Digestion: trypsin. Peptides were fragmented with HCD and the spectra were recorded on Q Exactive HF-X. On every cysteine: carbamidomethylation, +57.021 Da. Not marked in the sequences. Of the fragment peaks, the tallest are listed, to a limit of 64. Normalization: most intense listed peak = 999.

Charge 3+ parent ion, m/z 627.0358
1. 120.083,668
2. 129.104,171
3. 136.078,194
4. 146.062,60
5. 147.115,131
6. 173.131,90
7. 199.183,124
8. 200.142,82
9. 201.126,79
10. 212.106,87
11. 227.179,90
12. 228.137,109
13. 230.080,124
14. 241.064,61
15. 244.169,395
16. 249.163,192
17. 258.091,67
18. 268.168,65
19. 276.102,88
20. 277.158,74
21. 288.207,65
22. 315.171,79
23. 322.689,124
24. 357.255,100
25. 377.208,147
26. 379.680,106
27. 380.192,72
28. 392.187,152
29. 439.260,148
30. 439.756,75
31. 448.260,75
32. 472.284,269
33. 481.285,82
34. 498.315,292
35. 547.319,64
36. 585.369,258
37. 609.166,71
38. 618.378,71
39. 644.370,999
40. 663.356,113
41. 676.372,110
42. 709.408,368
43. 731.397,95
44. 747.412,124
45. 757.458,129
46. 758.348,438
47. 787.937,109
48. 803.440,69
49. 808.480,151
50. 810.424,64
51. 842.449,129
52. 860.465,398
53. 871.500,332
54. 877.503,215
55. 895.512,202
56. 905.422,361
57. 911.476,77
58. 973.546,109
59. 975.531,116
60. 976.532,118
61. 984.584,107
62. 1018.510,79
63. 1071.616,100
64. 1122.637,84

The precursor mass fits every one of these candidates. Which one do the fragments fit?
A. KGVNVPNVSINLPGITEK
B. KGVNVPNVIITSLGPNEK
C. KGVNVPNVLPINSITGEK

Answer: A

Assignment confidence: 99%
Interpreted peaks: 129.104 is y1-H2O, 147.115 is y1, 268.168 is b3-NH3, 315.171 is internal SIN, 322.689 is y6^2, 377.208 is y3, 448.260 is b9^2, 472.284 is y4-H2O, 481.285 is b5-NH3, 498.315 is b5, 547.319 is y5, 644.370 is y6, 709.408 is b7, 757.458 is y7, 808.480 is b8, 871.500 is y8, 877.503 is b9-H2O, 895.512 is b9, 984.584 is y9, 1071.616 is y10, 1122.637 is b11
Apparently also in the isolation window: IYDIAGFPEVK (2+), giving 277.158 is b2, 392.187 is b3, 676.372 is y6, 747.412 is y7, 975.531 is y9